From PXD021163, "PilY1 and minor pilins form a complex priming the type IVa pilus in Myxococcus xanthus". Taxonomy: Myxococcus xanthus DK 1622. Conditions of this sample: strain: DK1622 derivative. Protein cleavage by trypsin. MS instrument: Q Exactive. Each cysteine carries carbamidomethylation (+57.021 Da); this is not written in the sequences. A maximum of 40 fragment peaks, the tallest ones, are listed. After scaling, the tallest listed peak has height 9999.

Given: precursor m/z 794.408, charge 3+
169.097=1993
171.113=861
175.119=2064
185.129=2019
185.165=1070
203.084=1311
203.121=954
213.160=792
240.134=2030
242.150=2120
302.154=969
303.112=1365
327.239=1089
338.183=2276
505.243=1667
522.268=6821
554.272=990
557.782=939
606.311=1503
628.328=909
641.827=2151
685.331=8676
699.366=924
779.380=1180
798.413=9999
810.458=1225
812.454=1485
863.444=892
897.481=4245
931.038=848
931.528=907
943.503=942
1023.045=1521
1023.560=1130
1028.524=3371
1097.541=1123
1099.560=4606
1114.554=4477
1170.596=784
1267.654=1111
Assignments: 169.097 -> int(PA); 171.113 -> int(LG); 175.119 -> y1; 185.129 -> b2; 185.165 -> int(VL-CO); 203.084 -> int(AM); 213.160 -> int(VL); 240.134 -> int(PAA); 242.150 -> b3; 302.154 -> int(IMG); 303.112 -> int(MGN); 338.183 -> y2; 505.243 -> y4-NH3; 522.268 -> y4; 628.328 -> b7; 685.331 -> y5; 699.366 -> b8; 798.413 -> y6; 812.454 -> b9; 897.481 -> y7; 943.503 -> b10; 1028.524 -> y8; 1097.541 -> b12-NH3; 1099.560 -> y9; 1114.554 -> b12; 1170.596 -> y10; 1267.654 -> y11
Putative IDs:
#1 ALGLGTDAIMGNPAAMVLYPSYR | 99%
PTMs: none; Formula: C106H169N27O31S2; Calculated mass: 2380.1919 Da; Matched intensity: 82%; Protein's organism: Myxococcus xanthus; Observed mass: 2380.202 Da; Order taken from the database: A1-L2, L4-D7, G11-N12, P20-S21